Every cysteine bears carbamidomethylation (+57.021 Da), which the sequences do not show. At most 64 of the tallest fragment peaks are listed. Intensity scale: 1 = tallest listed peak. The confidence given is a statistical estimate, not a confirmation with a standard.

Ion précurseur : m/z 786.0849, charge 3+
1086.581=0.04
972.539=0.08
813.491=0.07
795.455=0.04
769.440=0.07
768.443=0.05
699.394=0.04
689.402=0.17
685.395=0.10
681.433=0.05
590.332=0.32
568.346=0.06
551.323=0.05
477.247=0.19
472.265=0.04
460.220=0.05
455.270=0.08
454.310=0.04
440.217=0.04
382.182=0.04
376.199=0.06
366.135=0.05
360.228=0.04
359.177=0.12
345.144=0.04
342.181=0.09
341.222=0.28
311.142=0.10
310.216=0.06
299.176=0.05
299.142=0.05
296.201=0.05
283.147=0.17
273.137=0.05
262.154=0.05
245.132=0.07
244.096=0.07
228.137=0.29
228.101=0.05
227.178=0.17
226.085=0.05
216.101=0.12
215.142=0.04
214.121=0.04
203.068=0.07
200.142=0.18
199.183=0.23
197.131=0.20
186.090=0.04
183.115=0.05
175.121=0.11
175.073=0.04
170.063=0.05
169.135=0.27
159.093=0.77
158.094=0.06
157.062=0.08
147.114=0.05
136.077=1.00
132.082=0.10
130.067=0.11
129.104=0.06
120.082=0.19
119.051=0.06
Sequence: ILNINLMLTN(deam)ENWPVLTNSR - 65%; or ILNINLMLTNENWPVLTNSR via the M+1 peak - 30%
Either deamidation, or the instrument picked a heavier isotope.
Ions assigned (top candidate): {"159.09": "Imm-W", "590.33": "y5+", "228.14": "LN internal", "341.22": "b3+", "169.14": "PV-CO internal", "199.18": "a2+", "197.13": "PV internal", "477.25": "y4+", "200.14": "LN-CO internal", "227.18": "b2+", "689.40": "y6+", "216.10": "TN internal", "359.18": "NLM internal", "175.12": "y1+", "342.18": "NIN internal", "972.54": "y8+", "455.27": "LNIN internal", "245.13": "LM internal", "244.10": "EN internal", "310.22": "PVL internal", "376.20": "y3+", "158.09": "y1-NH3+", "568.35": "b5+", "768.44": "y7-H2O+", "551.32": "b5-NH3+", "681.43": "b6+", "262.15": "y2+", "226.09": "EN-H2O internal", "460.22": "y4-NH3+", "1086.58": "y9+", "215.14": "LT internal", "472.27": "INLM internal", "454.31": "b4+", "795.46": "b7-NH3+"}

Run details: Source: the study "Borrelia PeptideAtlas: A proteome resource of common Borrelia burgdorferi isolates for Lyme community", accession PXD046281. The sample was prepared from Borreliella burgdorferi. Sample conditions: strain: B31; time: stationary phase; method: Q Exactive.